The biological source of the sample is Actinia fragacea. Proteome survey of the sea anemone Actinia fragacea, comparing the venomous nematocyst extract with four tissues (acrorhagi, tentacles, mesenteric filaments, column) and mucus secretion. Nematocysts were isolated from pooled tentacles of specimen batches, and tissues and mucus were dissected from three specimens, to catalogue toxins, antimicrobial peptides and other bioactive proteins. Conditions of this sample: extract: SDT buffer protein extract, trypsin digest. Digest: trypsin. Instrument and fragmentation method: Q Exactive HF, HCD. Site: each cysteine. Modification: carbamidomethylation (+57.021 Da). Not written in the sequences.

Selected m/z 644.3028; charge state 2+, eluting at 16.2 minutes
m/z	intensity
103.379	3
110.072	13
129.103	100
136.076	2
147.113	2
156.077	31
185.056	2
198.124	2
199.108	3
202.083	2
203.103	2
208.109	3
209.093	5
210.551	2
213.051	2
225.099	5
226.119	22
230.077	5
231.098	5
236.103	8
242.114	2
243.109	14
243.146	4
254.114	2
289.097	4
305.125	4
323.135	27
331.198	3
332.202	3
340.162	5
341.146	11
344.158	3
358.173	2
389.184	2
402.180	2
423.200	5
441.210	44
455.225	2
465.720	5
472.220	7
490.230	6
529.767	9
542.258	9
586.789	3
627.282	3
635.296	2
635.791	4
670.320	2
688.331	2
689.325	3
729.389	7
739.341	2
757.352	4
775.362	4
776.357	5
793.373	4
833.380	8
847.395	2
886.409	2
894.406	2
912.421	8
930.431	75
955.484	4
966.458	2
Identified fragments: 156.08 is y1 +H; 243.11 is y2 +S; 344.16 is y3 +T; 441.21 is y4 +P; 542.26 is y5 +T; 689.33 is y6 +F; 776.36 is y7 +S; 833.38 is y8 +G; 930.43 is y9 +P; 465.72 is y9++; 529.77 is y10++ +K; 586.79 is y11++ +N; 230.08 is b2 +DN; 358.17 is b3 +K; 455.23 is b4 +P; 847.40 is b8; 225.10 is y2-H2O; 423.20 is y4-H2O; 912.42 is y9-H2O; 213.05 is b2-NH3; 340.16 is b3-H2O; 341.15 is b3-NH3; 202.08 is a2; 635.30 is precursor-H2O++; 635.79 is precursor-NH3++; 199.11 is internal-TP; 242.11 is internal-PGS; 243.15 is internal-NK; 389.18 is internal-PGSF; 490.23 is internal-PGSFT; 110.07 is immonium H
Leading candidate: DNKPGSFTPTSH [99%]
PTMs: none
Chemical formula: C55H82N16O20
Precursor mass error: +1.5 ppm
Intensity explained: 54%
Source protein: Uncharacterized protein LOC116294986 (LOC116294986, A0A6P8HTI4)
Position in protein: 44-55
Specificity: one end was not made by the enzyme
Order not fixed by the main ion series: none